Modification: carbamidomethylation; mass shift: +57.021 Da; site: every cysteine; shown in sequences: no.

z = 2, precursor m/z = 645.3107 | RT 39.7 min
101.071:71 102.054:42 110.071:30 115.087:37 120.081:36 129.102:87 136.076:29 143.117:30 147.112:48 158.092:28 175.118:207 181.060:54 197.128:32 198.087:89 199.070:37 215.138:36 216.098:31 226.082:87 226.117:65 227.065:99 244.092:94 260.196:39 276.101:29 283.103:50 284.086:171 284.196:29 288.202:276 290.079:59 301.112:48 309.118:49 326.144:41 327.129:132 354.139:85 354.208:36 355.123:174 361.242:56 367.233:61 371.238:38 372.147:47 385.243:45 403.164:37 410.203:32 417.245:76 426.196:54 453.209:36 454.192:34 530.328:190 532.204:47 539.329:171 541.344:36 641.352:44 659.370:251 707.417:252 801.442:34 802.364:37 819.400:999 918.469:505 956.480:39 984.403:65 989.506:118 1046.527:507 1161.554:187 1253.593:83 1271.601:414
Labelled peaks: y1 +R 175.12, y2 +I 288.20, y3 +E 417.25, y4 +L 530.33, y5 +E 659.37, y6 +C 819.40, y6++ 410.20, y7 +V 918.47, y8 +A 989.51, y9 +G 1046.53, y10 +D 1161.55, b2 +QD 244.09, b3 +G 301.11, b4 +A 372.15, y1-NH3 158.09, b2-H2O 226.08, b2-NH3 227.07, b3-H2O 283.10, b3-NH3 284.09, b4-H2O 354.14, b4-NH3 355.12, b5-H2O 453.21, b5-NH3 454.19, b9-H2O 984.40, a1 101.07, a2 216.10, int. CE 290.08, int. CEL 403.16, int. CELE 532.20, imm. E 102.05
Proposed peptide: QDGAVCELEIR (confidence 0.99)
Modified residues: only the fixed ones | Chemical formula: C52H88N16O20S | Error: -1.0 ppm | Bonds covered: 10 of 10 | From protein: Obscurin (Obscn, A2AAJ9) | Position in protein: 4795-4805 | Species: Mus musculus | Observed mass: 1288.607 Da

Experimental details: The sample is from Mus musculus. Sample details: material: heart. The digestion used trypsin. MS/MS acquired on Q Exactive.